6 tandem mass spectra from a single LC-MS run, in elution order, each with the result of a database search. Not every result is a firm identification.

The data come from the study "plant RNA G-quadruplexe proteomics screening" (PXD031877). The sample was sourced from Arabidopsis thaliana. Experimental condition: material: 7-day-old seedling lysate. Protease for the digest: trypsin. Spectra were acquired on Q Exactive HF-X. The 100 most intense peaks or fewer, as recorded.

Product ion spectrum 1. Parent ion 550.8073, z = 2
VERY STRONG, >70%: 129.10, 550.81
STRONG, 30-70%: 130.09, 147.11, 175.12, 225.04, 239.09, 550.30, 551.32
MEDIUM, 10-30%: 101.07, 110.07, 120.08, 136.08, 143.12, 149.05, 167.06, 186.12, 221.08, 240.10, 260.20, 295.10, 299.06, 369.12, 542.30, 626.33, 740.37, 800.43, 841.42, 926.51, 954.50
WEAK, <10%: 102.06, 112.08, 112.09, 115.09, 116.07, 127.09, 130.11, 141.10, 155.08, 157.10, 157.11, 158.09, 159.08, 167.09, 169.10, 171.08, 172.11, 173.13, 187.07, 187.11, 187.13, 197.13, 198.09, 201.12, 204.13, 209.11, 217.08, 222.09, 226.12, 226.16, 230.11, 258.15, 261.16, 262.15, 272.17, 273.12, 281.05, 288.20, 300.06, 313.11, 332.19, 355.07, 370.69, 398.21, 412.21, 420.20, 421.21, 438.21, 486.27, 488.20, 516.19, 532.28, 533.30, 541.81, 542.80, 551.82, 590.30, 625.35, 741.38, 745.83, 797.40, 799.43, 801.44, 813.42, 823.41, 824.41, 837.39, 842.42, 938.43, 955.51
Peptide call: RPGVSENTLK (98%)
Error: +1.3 ppm; Bonds covered: 4 of 9; Residues the ladder does not order: R1-E6
Fragment annotation: y1+ +K (147.11); y2+ +L (260.20); b6+ (626.33); b7+ +N (740.37); b7++ (370.69); b8+ +T (841.42); b8++ (421.21); b9+ +L (954.50); y1-H2O+ (129.10); y1-NH3+ (130.09); b8-H2O+ (823.41); b8-H2O++ (412.21); a8+ (813.42); a9+ (926.51); prec-H2O++ (541.81); prec++ (550.81); imm(E) (102.06); imm(R-NH3) (112.09); y1-H2O+ isotope (130.11); b7+ isotope (741.38); b8-H2O+ isotope (824.41); b8+ isotope (842.42); b9+ isotope (955.51)

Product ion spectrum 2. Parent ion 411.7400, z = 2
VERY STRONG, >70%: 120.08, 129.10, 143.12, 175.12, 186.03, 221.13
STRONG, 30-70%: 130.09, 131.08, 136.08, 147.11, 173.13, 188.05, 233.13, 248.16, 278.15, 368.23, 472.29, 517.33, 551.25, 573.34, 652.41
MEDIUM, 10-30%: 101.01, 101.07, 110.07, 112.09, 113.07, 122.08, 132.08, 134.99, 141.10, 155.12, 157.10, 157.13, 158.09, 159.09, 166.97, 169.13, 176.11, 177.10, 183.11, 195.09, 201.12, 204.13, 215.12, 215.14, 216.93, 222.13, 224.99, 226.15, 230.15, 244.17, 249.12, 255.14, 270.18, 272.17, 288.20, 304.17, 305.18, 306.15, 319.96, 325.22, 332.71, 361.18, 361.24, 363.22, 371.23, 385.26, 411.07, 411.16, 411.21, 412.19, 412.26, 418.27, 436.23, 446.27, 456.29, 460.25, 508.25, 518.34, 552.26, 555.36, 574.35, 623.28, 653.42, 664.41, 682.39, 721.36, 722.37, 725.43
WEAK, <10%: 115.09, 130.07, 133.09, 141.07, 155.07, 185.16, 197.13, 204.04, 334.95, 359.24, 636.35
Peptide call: [Carbamidomethyl]-TFGVLTK (55%)
Fragment annotation: y1+ +K (147.11); y2+ +T (248.16); y3+ +L (361.24); y5+ +GV (517.33); y6+ +F (664.41); b2+ +[Carbamidomethyl]-TF (306.15); y1-H2O+ (129.10); y1-NH3+ (130.09); y2-H2O+ (230.15); a1+ (131.08); a2+ (278.15); imm(F) (120.08); y5+ isotope (518.34)

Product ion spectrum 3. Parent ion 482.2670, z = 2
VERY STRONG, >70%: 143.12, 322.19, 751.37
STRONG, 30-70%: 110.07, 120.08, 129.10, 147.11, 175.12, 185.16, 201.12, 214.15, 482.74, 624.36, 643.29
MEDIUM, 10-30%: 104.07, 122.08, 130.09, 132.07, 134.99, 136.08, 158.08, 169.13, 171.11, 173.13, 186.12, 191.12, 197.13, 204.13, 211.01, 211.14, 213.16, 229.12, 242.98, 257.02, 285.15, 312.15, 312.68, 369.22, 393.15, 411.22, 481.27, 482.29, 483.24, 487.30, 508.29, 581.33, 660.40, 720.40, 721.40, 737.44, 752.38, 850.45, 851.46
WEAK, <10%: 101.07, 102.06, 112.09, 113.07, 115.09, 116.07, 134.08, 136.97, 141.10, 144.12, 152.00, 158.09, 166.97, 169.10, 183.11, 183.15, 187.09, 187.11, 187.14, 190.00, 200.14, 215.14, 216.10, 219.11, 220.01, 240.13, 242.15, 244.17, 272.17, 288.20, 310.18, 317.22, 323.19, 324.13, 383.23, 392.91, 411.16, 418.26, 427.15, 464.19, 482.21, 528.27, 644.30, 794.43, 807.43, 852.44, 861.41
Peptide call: LVGE[Carbamidomethyl]YGLR (60%)
Fragment annotation: y1+ +R (175.12); y2+ +L (288.20); y4+ +YG (508.29); y6+ +GE[Carbamidomethyl] (751.37); y7+ +V (850.45); b2+ +LV (213.16); y1-NH3+ (158.09); a2+ (185.16); imm(R-NH3) (112.09); imm(Y) (136.08); y6+ isotope (752.38)

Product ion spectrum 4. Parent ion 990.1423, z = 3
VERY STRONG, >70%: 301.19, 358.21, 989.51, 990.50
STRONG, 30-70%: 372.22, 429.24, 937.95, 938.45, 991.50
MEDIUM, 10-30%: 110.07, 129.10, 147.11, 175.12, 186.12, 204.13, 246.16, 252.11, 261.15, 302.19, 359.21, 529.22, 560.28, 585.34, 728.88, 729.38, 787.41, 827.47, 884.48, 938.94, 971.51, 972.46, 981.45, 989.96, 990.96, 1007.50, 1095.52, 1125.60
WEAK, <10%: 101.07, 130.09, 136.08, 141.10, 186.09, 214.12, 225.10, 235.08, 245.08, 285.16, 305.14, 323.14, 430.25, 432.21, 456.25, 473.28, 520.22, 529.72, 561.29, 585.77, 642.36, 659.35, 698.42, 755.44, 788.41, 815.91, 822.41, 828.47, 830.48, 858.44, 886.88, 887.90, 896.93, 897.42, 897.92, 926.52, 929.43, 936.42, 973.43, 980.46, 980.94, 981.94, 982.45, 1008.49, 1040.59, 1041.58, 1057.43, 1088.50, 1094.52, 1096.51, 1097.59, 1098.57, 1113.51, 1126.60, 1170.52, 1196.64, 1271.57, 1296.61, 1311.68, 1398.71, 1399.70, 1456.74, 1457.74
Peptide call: NHKE[Carbamidomethyl]EM[Oxidation]SQLTGQNSGDVNVEINVAPGK (35%); else NHK[Carbamidomethyl]EEM[Oxidation]SQLTGQNSGDVNVEINVAPGK (30%); else NHKEE[Carbamidomethyl]M[Oxidation]SQLTGQNSGDVNVEINVAPGK (5%)
These differ only in where the modification sits.
Fragment annotation under the best match: y1+ +K (147.11); y2+ +G (204.13); y3+ +P (301.19); y4+ +A (372.22); y6+ +NV (585.34); y7+ +I (698.42); y8+ +E (827.47); y9+ +V (926.52); y10+ +N (1040.59); y13+ +GDV (1311.68); y14+ +S (1398.71); b2+ +NH (252.11); b8+ (1057.43); b8++ (529.22); b9+ +L (1170.52); b9++ (585.77); b10+ +T (1271.57); y1-H2O+ (129.10); y1-NH3+ (130.09); y2-H2O+ (186.12); b2-NH3+ (235.08); b8-H2O++ (520.22); int. NVA (285.16); int. NVEI (456.25); imm(Q) (101.07); imm(H) (110.07); y3+ isotope (302.19); b8++ isotope (529.72); y8+ isotope (828.47); y14+ isotope (1399.70)

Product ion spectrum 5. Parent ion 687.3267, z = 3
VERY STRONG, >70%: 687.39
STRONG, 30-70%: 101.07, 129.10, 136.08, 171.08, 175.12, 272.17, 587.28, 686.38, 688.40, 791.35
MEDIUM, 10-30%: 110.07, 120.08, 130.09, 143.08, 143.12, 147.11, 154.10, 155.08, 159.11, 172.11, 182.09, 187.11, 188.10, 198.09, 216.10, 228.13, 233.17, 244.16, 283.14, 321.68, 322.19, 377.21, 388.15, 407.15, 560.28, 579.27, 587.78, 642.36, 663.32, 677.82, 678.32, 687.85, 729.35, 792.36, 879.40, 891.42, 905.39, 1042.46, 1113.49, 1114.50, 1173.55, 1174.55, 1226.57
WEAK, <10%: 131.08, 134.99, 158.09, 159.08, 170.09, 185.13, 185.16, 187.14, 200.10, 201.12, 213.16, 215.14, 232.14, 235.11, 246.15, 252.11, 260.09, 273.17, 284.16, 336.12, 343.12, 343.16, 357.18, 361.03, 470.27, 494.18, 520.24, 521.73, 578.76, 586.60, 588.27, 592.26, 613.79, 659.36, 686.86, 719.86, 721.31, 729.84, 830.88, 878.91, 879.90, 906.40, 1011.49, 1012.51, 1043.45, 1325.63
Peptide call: [Carbamidomethyl]-ASGDYAIVIAHNPDSDTTR (65%); else ASGD[Carbamidomethyl]YAIVIAHNPDSDTTR (10%)
These differ only in where the modification sits.
Fragment annotation under the best match: y1+ +R (175.12); y3+ +TT (377.21); y5+ +SD (579.27); y7+ +PD (791.35); y8+ +N (905.39); y9+ +H (1042.46); y9++ (521.73); y10+ +A (1113.49); y11+ +I (1226.57); y11++ (613.79); y12+ +V (1325.63); y12++ (663.32); y13++ +I (719.86); b2+ +[Carbamidomethyl]-AS (216.10); b4+ +GD (388.15); y1-NH3+ (158.09); b2-H2O+ (198.09); a1+ (101.07); a2+ (188.10); int. SGD (260.09); int. IAH (322.19); int. GDY (336.12); int. GDYA (407.15); imm(H) (110.07); imm(Y) (136.08); y7+ isotope (792.36); y8+ isotope (906.40); y10+ isotope (1114.50)

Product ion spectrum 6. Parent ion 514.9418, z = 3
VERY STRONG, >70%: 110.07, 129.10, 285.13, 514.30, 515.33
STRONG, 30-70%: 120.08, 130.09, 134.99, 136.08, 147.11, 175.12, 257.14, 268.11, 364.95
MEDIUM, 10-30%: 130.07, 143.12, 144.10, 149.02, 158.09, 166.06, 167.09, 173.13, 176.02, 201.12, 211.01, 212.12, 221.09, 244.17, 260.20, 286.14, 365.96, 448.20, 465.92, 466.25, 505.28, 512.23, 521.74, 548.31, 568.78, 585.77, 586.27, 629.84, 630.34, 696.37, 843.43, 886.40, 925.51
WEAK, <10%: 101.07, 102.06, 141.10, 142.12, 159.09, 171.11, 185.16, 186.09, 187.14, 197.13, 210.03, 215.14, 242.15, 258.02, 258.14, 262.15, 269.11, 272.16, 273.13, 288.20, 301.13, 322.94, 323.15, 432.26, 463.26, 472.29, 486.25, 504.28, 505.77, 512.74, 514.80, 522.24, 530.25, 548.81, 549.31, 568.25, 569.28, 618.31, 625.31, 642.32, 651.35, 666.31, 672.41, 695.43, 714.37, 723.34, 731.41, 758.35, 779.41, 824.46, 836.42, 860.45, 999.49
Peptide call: FHYGLTEH[Carbamidomethyl]QLLK (90%)
Error: +2.9 ppm; Bonds covered: 9 of 11; From protein: Small ribosomal subunit protein uS4c (rps4, P56799); Species: Arabidopsis thaliana; Residues the ladder does not order: G4-L5, E7-H8
Fragment annotation: y1+ +K (147.11); y2+ +L (260.20); y3++ +L (187.14); y6+ +EH[Carbamidomethyl]Q (824.46); y7+ +T (925.51); y7++ (463.26); y9++ +GL (548.31); y10++ +Y (629.84); y11+++ +H (465.92); b2+ +FH (285.13); b3+ +Y (448.20); b8++ (521.74); b9++ +Q (585.77); b10++ +L (642.32); y1-H2O+ (129.10); y1-NH3+ (130.09); a2+ (257.14); int. GLT (272.16); int. H[Carbamidomethyl]QLL (549.31); imm(Q) (101.07); imm(E) (102.06); imm(H) (110.07); imm(F) (120.08); imm(Y) (136.08); a2+ isotope (258.14); b2+ isotope (286.14); y11+++ isotope (466.25); b8++ isotope (522.24); y9++ isotope (548.81); b9++ isotope (586.27); y10++ isotope (630.34)